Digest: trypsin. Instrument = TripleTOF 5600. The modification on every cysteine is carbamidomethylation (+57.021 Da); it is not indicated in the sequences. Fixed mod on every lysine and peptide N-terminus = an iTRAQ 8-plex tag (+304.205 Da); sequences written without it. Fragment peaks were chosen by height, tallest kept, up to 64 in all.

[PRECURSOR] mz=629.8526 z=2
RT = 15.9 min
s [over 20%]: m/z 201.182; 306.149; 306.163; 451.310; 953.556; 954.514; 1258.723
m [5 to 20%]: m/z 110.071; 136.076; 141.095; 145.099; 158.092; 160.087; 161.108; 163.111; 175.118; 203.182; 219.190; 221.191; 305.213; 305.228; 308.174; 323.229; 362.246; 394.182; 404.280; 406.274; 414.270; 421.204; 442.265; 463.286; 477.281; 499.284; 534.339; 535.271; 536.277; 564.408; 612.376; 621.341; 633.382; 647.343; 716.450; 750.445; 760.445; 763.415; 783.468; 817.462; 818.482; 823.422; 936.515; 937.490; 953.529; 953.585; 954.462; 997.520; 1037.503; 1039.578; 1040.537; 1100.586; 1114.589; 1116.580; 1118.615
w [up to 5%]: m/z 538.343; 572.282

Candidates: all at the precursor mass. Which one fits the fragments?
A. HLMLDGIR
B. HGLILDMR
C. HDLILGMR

It's B: HGLILDMR. Looking at matched b and y ions, we get 3 for A, 10 for B and 7 for C.

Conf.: 0.99
Explained peaks: 175.118 = y1+ +R | 306.163 = y2+ +M | 647.343 = y5+ +ILD | 760.445 = y6+ +L | 817.462 = y7+ +G | 442.265 = b1+ +H | 499.284 = b2+ +G | 612.376 = b3+ +L | 953.585 = b6+ +ILD | 477.281 = b6++ | 158.092 = y1-NH3+ | 414.270 = a1+ | 621.341 = parent-NH3++ | 1258.723 = parent+ | 110.071 = imm(H) | 305.213 = intact tag